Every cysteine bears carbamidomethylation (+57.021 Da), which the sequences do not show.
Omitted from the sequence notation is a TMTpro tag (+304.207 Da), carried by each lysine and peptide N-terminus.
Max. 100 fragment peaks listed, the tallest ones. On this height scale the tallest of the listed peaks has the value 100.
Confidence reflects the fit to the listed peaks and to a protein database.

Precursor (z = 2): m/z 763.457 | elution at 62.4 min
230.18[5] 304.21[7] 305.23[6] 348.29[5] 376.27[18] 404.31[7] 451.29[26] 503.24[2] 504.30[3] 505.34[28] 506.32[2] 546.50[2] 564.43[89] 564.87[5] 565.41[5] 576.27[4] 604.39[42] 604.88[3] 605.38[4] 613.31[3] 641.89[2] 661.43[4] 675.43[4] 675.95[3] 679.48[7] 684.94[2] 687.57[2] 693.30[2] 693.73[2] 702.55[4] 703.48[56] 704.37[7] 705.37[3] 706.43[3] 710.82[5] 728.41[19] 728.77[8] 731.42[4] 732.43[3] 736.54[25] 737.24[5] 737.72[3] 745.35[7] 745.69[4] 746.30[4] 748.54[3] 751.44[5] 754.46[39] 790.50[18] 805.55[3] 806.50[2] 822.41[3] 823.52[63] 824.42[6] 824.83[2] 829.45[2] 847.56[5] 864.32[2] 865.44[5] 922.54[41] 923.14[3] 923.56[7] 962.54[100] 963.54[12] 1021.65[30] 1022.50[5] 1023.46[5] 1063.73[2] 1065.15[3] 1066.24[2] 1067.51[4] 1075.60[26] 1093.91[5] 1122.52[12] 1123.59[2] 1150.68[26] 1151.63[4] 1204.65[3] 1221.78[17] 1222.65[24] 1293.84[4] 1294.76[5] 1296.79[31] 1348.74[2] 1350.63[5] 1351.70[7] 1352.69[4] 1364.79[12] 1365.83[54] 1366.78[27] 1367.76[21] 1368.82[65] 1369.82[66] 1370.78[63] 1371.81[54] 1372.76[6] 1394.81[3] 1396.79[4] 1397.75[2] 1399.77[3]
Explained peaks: b7 962.54, y2 564.43, y5 823.52, b4 703.48, b3 604.39, y6 922.54, precursor-18^2 754.46, y7 1021.65, b2 505.34, b8 1075.60, y8 1150.68, y1 451.29, y4 736.54, b1 376.27, b5 790.50, b7 iso1 963.54, y3 679.48, b4 iso1 704.37, y5 iso1 824.42, a1 348.29, y7 iso1 1022.50, b6 847.56, y8 iso1 1151.63, y3-18 661.43, a4 675.43, y5-18 805.55, y2-18 546.50, b2 iso1 506.32, b6-18 829.45
Hits:
#1 AEVVSGDLK | firm
PTMs: only the fixed ones; Elemental formula: C55[13C]14H118N12[15N]4O21; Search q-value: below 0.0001; Stretches of unproven order: none

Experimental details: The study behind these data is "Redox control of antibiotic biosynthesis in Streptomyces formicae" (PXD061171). Source species: Streptomyces formicae. Experimental condition: material: whole-cell biomass; medium: SFM agar; time: 5 days growth. Digestion of the proteins employed trypsin. Acquired on Orbitrap Eclipse with CID. Low-resolution MS/MS; allow 0.5 m/z on fragment masses.